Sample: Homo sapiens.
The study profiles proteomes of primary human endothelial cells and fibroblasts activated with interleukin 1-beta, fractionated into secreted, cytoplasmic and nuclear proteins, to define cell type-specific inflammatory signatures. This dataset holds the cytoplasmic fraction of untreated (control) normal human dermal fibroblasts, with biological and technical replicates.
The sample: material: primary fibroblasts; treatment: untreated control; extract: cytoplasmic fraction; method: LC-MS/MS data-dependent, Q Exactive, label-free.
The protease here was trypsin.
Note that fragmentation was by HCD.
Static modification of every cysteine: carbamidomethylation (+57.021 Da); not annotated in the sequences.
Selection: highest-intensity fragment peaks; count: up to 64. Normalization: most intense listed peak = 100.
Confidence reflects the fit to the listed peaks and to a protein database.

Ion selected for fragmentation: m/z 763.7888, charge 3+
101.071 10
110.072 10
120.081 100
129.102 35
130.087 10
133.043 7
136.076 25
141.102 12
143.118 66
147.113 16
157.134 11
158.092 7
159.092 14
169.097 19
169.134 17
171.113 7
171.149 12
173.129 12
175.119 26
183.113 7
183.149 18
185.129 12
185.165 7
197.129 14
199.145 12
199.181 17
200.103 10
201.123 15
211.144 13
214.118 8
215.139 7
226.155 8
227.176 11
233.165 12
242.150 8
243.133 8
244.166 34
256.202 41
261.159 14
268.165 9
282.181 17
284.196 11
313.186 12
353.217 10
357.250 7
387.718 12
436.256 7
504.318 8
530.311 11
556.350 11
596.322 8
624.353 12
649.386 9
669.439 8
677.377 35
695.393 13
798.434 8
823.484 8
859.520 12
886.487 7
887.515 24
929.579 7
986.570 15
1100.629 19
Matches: {"RLPYFPIVNFLFLIAQLPK": 0.99}
Mods: none
Species: Homo sapiens
Ions assigned: imm. Q 101.071 | imm. F 120.081 | y1-H2O 129.102 | y1-NH3 130.087 | imm. Y 136.076 | y1 147.113 | b3-H2O²⁺ 175.119 | y2-H2O 226.155 | y2 244.166 | internal-IAQ 313.186 | y3 357.250 | b6²⁺ 387.718 | b4 530.311 | y5 556.350 | b10²⁺ 624.353 | a5 649.386 | y6 669.439 | b5 677.377 | a7 859.520 | b7 887.515 | y8 929.579 | b8 986.570 | b9 1100.629